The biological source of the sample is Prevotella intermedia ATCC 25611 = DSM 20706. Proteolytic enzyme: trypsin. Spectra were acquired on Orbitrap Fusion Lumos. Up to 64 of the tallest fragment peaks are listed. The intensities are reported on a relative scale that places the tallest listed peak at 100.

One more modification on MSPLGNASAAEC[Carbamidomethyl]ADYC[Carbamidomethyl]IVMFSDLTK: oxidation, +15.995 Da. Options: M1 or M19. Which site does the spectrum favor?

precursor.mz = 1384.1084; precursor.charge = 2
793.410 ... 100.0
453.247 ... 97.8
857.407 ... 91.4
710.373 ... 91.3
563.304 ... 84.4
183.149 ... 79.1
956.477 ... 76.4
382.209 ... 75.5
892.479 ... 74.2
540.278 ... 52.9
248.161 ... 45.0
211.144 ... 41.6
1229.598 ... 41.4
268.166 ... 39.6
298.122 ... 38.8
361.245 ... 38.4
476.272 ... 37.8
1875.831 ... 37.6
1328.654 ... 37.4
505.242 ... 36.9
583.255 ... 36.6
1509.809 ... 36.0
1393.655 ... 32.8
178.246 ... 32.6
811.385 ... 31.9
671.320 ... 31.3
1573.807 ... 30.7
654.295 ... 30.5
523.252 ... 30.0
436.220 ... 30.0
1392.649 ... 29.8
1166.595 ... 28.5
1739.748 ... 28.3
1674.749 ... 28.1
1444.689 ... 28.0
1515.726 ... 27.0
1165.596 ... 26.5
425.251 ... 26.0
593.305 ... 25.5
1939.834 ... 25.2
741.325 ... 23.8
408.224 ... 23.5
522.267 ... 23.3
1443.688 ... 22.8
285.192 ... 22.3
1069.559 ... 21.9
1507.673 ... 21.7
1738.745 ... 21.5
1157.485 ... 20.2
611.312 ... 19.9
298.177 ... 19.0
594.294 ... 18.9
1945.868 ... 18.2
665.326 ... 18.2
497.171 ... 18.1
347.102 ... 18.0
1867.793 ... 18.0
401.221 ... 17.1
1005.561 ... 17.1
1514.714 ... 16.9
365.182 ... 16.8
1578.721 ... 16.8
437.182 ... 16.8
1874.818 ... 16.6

The modified residue is M19: MSPLGNASAAEC[Carbamidomethyl]ADYC[Carbamidomethyl]IVM[Oxidation]FSDLTK. The modification must be on M19, not on M1, to fit y(7) at 857.407, y(8) at 956.477 and y(10) at 1229.598.

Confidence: 0.99
Fragment matches: y(7)-CH4SO at 793.410 | internal PLGNA at 453.247 | y(7) at 857.407 | y(6) at 710.373 | y(5) at 563.304 | y(8) at 956.477 | internal PLGN at 382.209 | y(8)-CH4SO at 892.479 | internal PLGNAS at 540.278 | y(2) at 248.161 | y(10) at 1229.598 | internal PLG at 268.166 | b(3)-H2O at 298.122 | y(3) at 361.245 | y(4) at 476.272 | y(11)-CH4SO at 1328.654 | b(6)-NH3 at 583.255 | y(11) isotope at 1393.655 | b(9)-H2O at 811.385 | b(7) at 671.320 | b(7)-NH3 at 654.295 | y(11) at 1392.649 | y(10)-CH4SO isotope at 1166.595 | y(14) isotope at 1739.748 | y(14)-CH4SO at 1674.749 | y(12)-CH4SO isotope at 1444.689 | y(13)-CH4SO isotope at 1515.726 | y(10)-CH4SO at 1165.596 | b(8)-NH3 at 741.325 | y(12)-CH4SO at 1443.688 | y(9) at 1069.559 | y(12) at 1507.673 | y(14) at 1738.745 | internal SPL at 298.177 | y(17)-CH4SO at 1945.868 | internal M[Oxidation]FSD at 497.171 | internal C[Carbamidomethyl]AD at 347.102 | y(15) at 1867.793 | y(9)-CH4SO at 1005.561 | y(13)-CH4SO at 1514.714 | y(13) at 1578.721 | internal YC[Carbamidomethyl]I at 437.182